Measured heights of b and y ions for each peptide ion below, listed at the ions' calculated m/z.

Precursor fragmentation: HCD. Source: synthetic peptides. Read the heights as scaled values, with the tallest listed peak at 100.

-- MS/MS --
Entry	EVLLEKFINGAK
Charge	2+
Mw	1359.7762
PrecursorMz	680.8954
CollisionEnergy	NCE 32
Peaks
1214.678(1) b11
1143.641(1) b10
1132.672(33) y10
1086.619(2) b9
1019.588(57) y9
972.576(3) b8
906.504(74) y8
859.492(6) b7
777.462(52) y7
712.424(2) b6
649.367(49) y6
616.374(13) y11++
584.329(4) b5
566.840(70) y10++
510.298(26) y9++
502.298(21) y5
455.286(8) b4
453.756(7) y8++
389.214(28) y4
342.202(56) b3
275.171(19) y3
229.118(100) b2
218.150(8) y2
147.113(29) y1

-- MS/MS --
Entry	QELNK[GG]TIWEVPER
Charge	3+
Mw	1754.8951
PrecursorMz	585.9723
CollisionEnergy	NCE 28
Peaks
1029.536(2) y8
941.505(7) b7
928.489(13) y7
828.421(5) b6
815.405(100) y6
814.426(2) y12++
749.904(4) y11++
693.362(3) y10++
636.341(2) y9++
629.325(56) y5
500.283(36) y4
485.235(4) b4
471.256(2) b7++
464.748(2) y7++
414.714(2) b6++
408.206(14) y6++
401.214(48) y3
371.193(4) b3
258.108(5) b2
250.645(2) y4++
201.111(2) y3++
175.119(9) y1

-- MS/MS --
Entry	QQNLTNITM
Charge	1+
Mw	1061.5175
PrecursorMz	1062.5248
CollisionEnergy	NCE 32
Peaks
812.426(18) b7
699.342(18) b6
585.299(32) b5
484.251(43) b4
371.167(93) b3
257.124(100) b2

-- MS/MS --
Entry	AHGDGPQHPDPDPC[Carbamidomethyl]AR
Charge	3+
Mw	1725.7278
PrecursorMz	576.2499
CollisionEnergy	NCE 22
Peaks
759.823(100) y14++
715.319(17) y6
673.799(17) y12++
612.755(67) b12++
506.715(33) b10++
503.239(50) y4
464.203(33) y8++
400.675(17) b8++
209.103(33) b2

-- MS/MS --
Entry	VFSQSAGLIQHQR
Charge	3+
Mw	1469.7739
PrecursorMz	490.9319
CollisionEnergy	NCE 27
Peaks
1009.554(13) y9
922.522(7) y8
851.485(14) y7
794.463(3) y6
686.360(34) y12++
681.379(13) y5
612.826(100) y11++
569.310(13) y10++
568.295(17) y4
505.281(37) y9++
461.764(6) y8++
440.236(11) y3
426.246(6) y7++
334.176(3) b3
303.178(6) y2
247.144(19) b2
175.119(3) y1

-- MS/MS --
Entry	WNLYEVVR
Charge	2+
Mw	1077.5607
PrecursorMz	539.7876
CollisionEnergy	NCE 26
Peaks
892.489(47) y7
778.446(100) y6
665.362(80) y5
577.277(2) b4
502.298(42) y4
414.214(15) b3
389.727(4) y6++
373.256(21) y3
333.184(1) y5++
301.130(57) b2
274.187(11) y2
175.119(11) y1

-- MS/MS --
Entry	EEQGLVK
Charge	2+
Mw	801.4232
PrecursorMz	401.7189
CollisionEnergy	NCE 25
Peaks
673.388(6) y6
544.345(43) y5
416.287(100) y4
359.265(11) y3
272.676(10) y5++
259.092(6) b2
246.181(68) y2
147.113(66) y1

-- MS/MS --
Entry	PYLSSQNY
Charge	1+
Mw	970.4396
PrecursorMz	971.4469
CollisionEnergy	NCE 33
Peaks
790.373(6) b7
711.331(3) y6
676.330(8) b6
598.247(3) y5
548.271(8) b5
511.215(4) y4
461.239(27) b4
424.183(6) y3
374.207(43) b3
296.124(14) y2
261.123(100) b2
182.081(5) y1

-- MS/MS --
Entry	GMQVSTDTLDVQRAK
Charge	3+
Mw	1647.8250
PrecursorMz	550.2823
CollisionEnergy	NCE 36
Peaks
1233.643(28) y11
1146.611(14) y10
1045.564(32) y9
930.537(38) y8
829.489(43) y7
716.405(100) y6
666.859(13) y12++
617.325(54) y11++
601.378(61) y5
573.809(21) y10++
523.285(19) y9++
502.310(34) y4
465.772(19) y8++
415.248(7) y7++
374.251(13) y3
358.706(7) y6++
317.128(26) b3
301.193(4) y5++
218.150(6) y2
189.069(29) b2
147.113(12) y1

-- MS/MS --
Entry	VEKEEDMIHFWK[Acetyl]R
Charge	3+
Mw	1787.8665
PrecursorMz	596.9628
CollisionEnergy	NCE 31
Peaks
1303.625(5) y9
1174.583(5) y8
974.450(4) b8
928.515(12) y6
845.406(28) y12++
815.431(64) y5
780.885(100) y11++
730.325(3) b6
716.838(71) y10++
678.372(73) y4
652.316(25) y9++
531.304(40) y3
530.281(19) y7++
486.256(4) b4
408.219(45) y5++
345.224(5) y2
229.118(19) b2
175.119(15) y1